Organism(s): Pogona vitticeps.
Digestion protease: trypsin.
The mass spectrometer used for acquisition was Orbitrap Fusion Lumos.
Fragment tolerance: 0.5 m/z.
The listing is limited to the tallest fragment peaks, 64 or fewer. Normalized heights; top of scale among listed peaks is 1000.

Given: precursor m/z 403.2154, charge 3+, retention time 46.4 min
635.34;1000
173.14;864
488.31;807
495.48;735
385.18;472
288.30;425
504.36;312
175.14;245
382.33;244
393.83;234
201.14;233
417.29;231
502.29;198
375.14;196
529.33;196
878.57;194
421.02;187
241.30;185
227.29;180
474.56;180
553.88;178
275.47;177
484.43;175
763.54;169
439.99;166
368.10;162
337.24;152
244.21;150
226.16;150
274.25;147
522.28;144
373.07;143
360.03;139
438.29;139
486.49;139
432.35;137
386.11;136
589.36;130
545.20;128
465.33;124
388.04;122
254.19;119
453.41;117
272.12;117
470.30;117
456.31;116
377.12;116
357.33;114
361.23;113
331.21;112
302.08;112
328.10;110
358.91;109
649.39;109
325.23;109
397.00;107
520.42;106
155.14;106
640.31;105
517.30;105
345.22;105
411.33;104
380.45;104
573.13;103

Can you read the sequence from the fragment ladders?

With m/z 403.2154 and charge 3+, the precursor has a neutral mass of 1206.624 Da.

Beginning at water plus a proton (19.018), read the y ions from the C-terminus:
y1 175.14: +156.12 = R
y2 288.30: +113.16 = L/I
y3 417.29: +128.99 = E
y4 488.31: +71.02 = A
y5 635.34: +147.03 = F
y6 763.54: +128.20 = K/Q
y7 878.57: +115.03 = D
From the final y ion to the whole peptide (MH+): 329.06 = a gap of unknown composition

Putting the steps together: <329.06>D(K/Q)FAELR. This is not a full sequence. Any L could be I.

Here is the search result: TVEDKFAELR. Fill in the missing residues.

TVE accounts for the 329.06 gap (calc. 329.159).
Total: 1206.624 Da calculated, 1206.624 Da from the precursor.

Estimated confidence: near certain
What each peak is: y_1 +R = 175.14; y_2 +L = 288.30; y_3 +E = 417.29; y_4 +A = 488.31; y_5 +F = 635.34; y_6 +K = 763.54; y_6++ = 382.33; y_7 +D = 878.57; y_7++ = 439.99; y_8++ +E = 504.36; y_9++ +V = 553.88; b_2 +TV = 201.14; b_9++ = 517.30; y_4-H2O = 470.30; y_8-H2O++ = 495.48; a_2 = 173.14